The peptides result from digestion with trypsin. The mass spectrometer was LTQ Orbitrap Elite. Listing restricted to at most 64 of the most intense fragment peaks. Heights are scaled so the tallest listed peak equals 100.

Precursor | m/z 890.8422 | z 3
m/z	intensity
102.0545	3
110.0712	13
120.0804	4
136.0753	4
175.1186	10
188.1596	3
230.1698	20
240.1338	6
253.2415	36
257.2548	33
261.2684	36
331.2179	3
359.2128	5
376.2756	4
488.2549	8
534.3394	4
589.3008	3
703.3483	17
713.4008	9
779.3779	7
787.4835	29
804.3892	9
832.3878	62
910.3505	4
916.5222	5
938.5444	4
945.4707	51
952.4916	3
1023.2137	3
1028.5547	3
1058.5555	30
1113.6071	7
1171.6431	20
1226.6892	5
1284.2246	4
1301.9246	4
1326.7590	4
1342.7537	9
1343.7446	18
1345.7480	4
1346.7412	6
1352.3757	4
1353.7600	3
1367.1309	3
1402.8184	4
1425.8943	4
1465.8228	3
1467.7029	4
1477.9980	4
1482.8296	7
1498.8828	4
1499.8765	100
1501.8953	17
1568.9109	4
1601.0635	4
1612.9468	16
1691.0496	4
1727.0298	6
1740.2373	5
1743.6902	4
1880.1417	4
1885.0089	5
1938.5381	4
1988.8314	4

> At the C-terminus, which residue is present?
The residue is arginine (R).

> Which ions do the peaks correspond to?
imm. E at 102.0545, imm. F at 120.0804, y1 at 175.1186, whole tag at 230.1698, a1 at 331.2179, b1 at 359.2128, b2 at 488.2549, y4 at 534.3394, b3 at 589.3008, b4 at 703.3483, internal-PEK[+229.1629]E at 713.4008, y7 at 787.4835, a5 at 804.3892, b5 at 832.3878, y8 at 916.5222, b6 at 945.4707, b7 at 1058.5555, b8 at 1171.6431, y10 at 1402.8184, y11 at 1499.8765, y12 at 1612.9468

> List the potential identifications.
[+229.1629]-EETNEILIPEK[+229.1629]EPGVFLVR
ID confidence: very strong